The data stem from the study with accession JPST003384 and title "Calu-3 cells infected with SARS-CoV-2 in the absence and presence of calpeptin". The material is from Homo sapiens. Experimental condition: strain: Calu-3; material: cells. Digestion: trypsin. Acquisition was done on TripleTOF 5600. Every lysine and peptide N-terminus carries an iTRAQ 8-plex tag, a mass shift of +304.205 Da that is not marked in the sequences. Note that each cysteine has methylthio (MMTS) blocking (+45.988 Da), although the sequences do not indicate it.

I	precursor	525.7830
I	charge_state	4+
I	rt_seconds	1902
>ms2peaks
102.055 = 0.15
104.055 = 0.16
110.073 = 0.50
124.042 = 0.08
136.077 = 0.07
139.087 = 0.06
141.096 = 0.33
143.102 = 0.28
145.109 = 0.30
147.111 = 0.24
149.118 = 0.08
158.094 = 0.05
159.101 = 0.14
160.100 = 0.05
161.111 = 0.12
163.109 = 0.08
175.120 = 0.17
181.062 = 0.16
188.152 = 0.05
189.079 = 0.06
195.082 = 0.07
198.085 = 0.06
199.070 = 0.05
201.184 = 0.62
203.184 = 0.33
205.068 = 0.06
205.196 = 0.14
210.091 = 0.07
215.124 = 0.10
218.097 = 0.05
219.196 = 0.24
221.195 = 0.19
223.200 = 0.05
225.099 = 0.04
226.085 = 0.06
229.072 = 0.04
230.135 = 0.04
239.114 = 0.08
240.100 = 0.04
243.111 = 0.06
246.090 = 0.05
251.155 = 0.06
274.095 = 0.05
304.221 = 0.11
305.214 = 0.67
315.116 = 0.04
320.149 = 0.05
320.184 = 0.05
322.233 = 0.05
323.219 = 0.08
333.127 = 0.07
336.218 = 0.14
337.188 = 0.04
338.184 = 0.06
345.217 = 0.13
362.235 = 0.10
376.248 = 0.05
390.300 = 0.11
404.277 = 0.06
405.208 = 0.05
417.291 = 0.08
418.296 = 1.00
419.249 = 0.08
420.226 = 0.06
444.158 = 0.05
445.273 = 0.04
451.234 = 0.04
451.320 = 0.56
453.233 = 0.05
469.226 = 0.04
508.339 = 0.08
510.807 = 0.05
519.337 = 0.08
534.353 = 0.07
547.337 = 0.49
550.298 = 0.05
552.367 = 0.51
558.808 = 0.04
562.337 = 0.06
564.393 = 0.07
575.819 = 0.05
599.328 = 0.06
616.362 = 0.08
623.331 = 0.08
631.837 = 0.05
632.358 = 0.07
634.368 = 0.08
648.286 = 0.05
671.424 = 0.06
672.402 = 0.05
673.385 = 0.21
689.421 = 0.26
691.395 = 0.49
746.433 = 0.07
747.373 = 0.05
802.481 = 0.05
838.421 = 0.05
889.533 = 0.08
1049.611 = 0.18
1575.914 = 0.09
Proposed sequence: LESGM[Oxidation]QNMSIHTK
Confidence: 0.75
Alternatives: LESGMQNM[Oxidation]SIHTK (0.25)
From protein: Keratin, type II cytoskeletal 8 (KRT8, P05787)
Location: 402-414
Protein's organism: Homo sapiens
Neutral mass: 2099.103 Da
Peak labels, taking the likeliest candidate: 418.296 -> b1; 305.214 -> whole tag; 451.320 -> y1; 552.367 -> y2; 110.073 -> immonium H; 547.337 -> b2; 691.395 -> b4; 689.421 -> y3; 673.385 -> b4-H2O; 104.055 -> immonium M; 102.055 -> immonium E; 345.217 -> y3 2+; 390.300 -> a1; 623.331 -> y8-NH3 2+; 634.368 -> b3; 889.533 -> y5; 519.337 -> a2; 616.362 -> b3-H2O; 534.353 -> y2-H2O; 671.424 -> y3-H2O; 338.184 -> internal SIH; 631.837 -> y8 2+; 672.402 -> y3-NH3; 838.421 -> b5; 445.273 -> y5 2+; 558.808 -> y7-H2O 2+